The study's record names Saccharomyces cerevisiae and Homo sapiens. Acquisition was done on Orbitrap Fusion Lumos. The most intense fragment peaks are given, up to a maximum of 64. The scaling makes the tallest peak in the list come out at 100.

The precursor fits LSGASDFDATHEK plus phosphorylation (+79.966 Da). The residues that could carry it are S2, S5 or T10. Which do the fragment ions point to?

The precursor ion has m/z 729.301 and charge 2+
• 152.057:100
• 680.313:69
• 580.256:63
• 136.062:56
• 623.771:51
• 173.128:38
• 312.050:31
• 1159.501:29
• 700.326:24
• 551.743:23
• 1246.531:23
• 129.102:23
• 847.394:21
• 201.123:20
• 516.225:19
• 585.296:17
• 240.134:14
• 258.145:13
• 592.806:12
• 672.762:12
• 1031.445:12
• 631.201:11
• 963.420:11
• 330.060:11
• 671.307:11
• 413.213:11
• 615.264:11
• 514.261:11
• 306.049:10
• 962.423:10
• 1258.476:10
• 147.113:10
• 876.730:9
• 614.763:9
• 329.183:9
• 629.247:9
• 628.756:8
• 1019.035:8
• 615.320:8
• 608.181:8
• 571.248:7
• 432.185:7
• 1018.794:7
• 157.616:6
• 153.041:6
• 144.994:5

Assigned site S5: LSGAS[+79.9663]DFDATHEK. ion(s): b2 at 201.123, b4 at 329.183 and y11++ at 629.247 | fits: S5 | does not fit: S2. S5 accounts for y5 at 585.296, y6 at 700.326 and y7 at 847.394, which T10 cannot do.

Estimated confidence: confident, 99%
Ion assignments: {"129.102": "y1-H2O", "147.113": "y1", "173.128": "a2", "201.123": "b2", "240.134": "b3-H2O", "258.145": "b3", "329.183": "b4", "413.213": "y3", "514.261": "y4", "516.225": "y9-H3PO4++", "551.743": "y10-H3PO4++", "580.256": "y11-H3PO4++", "585.296": "y5", "623.771": "y12-H3PO4++", "629.247": "y11++", "672.762": "y12++", "680.313": "parent-H3PO4++", "700.326": "y6", "847.394": "y7", "962.423": "y8", "963.420": "y8 13C", "1031.445": "y9-H3PO4", "1159.501": "y11-H3PO4", "1246.531": "y12-H3PO4"}